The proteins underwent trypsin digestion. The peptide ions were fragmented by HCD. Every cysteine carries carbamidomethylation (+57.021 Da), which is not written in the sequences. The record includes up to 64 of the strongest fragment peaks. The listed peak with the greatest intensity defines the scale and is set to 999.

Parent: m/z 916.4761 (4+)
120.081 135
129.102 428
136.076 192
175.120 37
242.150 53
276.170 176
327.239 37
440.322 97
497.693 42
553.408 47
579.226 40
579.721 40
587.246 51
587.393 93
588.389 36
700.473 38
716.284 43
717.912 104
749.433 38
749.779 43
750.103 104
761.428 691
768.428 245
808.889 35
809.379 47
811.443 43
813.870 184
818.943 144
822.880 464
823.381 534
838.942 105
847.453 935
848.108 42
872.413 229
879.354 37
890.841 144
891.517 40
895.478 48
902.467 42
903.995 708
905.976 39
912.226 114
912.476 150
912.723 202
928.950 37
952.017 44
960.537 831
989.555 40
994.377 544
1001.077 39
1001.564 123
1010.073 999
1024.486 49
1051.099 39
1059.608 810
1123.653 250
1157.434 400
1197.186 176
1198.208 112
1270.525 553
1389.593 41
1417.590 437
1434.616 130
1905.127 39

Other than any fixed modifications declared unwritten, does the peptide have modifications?
Yes, list acetylation on the N-terminus.

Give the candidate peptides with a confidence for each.
- (ac)-GTRDDEYDYLFKVVLIGDSGVGKSNLLSRFTR | 99%

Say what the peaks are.
y_19²⁺ 1010.073, y_16²⁺ 847.453, y_18²⁺ 960.537, y_20²⁺ 1059.608, y_17²⁺ 903.995, y_14²⁺ 761.428, b_10 1270.525, b_8 994.377, b_13²⁺+i 823.381, b_13²⁺ 822.880, b_11 1417.590, b_9 1157.434, y_21²⁺ 1123.653, b_14²⁺ 872.413, precursor-NH3⁴⁺+2i 912.723, immonium Y 136.076, b_13-H2O²⁺ 813.870, y_2 276.170, y_22²⁺ 1197.186, precursor-NH3⁴⁺+i 912.476, y_15²⁺ 818.943, immonium F 120.081, y_19-NH3²⁺ 1001.564, precursor-NH3⁴⁺ 912.226, y_16-NH3²⁺ 838.942, y_13²⁺ 717.912, internal KVVL 440.322, b_5 587.246, y_17-NH3²⁺ 895.478, y_18-NH3²⁺ 952.017, b_6 716.284, b_8²⁺ 497.693, a_11 1389.593, y_8-NH3 989.555, b_9²⁺ 579.226, y_20-NH3²⁺ 1051.099, y_19-H2O²⁺ 1001.077, y_21³⁺ 749.433, b_15²⁺ 928.950, y_1 175.120, internal KVV 327.239, b_7 879.354